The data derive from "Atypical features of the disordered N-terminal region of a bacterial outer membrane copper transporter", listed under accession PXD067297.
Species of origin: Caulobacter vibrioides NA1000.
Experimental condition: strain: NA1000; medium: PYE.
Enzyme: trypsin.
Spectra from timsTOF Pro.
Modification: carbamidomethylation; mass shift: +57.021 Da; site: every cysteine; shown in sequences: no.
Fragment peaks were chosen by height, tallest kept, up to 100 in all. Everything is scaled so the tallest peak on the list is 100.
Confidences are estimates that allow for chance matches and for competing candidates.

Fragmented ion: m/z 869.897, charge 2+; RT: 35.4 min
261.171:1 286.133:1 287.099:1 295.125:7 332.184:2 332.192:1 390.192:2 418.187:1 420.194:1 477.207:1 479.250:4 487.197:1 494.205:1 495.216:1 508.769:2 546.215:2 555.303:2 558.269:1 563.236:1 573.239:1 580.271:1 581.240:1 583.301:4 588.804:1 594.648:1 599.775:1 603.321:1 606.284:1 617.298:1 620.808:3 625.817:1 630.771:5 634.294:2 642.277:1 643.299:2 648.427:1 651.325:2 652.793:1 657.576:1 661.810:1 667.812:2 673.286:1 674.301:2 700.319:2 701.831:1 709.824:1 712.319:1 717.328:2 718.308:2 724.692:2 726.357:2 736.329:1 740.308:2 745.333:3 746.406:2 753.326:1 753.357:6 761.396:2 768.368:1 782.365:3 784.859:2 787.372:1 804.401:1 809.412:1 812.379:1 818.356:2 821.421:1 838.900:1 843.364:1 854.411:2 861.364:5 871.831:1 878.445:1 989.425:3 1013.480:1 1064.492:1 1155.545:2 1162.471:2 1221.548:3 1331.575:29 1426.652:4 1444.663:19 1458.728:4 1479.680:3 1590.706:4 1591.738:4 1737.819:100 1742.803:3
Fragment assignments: y2 +FE = 295.125; y4 +AI = 479.250; b4 = 418.187; b8 = 861.364; b10 +GA = 989.425; b10++ = 495.216; b12++ +GD = 581.240; b13++ +V = 630.771; b14 +A = 1331.575; b15 +I = 1444.663; b16 +F = 1591.738; b8-H2O = 843.364; b15-H2O = 1426.652; b16-H2O++ = 787.372; a4 = 390.192
Best match: GM(ox)GRPCVSGAGDVAIFE, probability 99%
Bonds covered: 8 of 16; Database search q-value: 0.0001; Taxon: Caulobacter vibrioides; Precursor neutral mass: 1737.779 Da